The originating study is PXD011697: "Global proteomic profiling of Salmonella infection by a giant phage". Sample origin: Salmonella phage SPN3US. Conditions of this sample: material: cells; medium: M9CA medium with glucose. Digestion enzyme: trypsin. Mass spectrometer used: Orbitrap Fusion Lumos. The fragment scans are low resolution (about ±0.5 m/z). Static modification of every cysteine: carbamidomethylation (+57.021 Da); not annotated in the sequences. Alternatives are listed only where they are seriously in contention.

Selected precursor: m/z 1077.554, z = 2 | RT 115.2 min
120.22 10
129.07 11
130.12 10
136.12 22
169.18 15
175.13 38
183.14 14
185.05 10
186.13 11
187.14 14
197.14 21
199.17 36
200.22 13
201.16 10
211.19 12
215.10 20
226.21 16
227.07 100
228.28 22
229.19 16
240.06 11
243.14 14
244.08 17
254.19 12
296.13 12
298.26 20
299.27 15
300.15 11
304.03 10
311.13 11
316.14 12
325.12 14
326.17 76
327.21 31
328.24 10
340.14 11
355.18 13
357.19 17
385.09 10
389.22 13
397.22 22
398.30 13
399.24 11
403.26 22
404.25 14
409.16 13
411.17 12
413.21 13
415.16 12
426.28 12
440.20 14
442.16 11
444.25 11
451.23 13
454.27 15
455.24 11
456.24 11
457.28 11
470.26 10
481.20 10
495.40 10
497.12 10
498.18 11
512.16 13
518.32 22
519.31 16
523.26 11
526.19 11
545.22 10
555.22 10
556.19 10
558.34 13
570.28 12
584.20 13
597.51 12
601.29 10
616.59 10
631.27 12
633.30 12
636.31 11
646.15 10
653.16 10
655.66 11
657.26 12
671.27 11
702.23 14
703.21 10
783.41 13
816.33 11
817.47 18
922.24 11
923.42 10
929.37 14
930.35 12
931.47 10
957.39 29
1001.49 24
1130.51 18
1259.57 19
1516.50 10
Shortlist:
1) EIPQVAGSLEEALN(deam)ALDLDR	85%
2) another sequence or form	15%
Formula: C92H152N24O35
Monoisotopic mass: 2153.0852 Da
Matched intensity: 16%
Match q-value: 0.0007
Observed mass: 2153.093 Da
Interpreted peaks: 175.13 = y1 | 215.10 = a2 | 243.14 = b2 | 340.14 = b3 | 403.26 = y3 | 440.20 = a4 | 451.23 = b4-NH3 | 518.32 = y4 | 631.27 = y5 | 817.47 = y7 | 1001.49 = y9 | 1130.51 = y10 | 1259.57 = y11